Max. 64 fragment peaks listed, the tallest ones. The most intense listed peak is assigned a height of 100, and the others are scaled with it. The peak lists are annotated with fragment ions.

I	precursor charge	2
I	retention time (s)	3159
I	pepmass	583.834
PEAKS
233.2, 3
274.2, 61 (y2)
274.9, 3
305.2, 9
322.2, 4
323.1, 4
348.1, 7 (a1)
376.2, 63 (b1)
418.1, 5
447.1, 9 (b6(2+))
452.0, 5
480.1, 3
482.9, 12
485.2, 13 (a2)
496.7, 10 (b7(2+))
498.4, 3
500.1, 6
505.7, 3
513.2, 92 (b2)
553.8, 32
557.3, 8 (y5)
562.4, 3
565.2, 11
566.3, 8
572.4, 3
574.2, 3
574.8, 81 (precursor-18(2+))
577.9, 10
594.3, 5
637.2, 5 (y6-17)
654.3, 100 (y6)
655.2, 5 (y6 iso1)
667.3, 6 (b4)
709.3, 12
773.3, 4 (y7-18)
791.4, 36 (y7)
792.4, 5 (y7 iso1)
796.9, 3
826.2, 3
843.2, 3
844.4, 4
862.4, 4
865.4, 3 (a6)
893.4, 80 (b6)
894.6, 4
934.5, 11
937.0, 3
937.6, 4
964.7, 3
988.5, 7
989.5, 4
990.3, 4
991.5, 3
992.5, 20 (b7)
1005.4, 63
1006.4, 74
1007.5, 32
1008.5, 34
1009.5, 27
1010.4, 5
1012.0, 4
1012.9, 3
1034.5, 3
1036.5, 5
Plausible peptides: {"(tmtpro)-AHPGPEVR": "near certain, 99%"}
Modified residues: a TMTpro tag on the N-terminus | Backbone bonds with an ion: 6 of 7 | Protein: RNA polymerase II subunit A C-terminal domain phosphatase (Ctdp1, Q7TSG2) | Residues: 755-762 | Measured neutral mass: 1165.653 Da

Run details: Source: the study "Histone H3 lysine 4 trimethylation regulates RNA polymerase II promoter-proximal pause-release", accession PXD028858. The sample was taken from Mus musculus. The sample: strain: E14 embryonic stem cells, DPY30-mAID; material: cells; extract: immunoprecipitate; mixed conditions: vehicle (DMSO) 0 h and auxin 8 h; anti-RNA polymerase II and IgG control pull-downs. Enzyme: trypsin. Instrument: Orbitrap Fusion Lumos, CID. Low-resolution MS/MS; allow 0.5 m/z on fragment masses.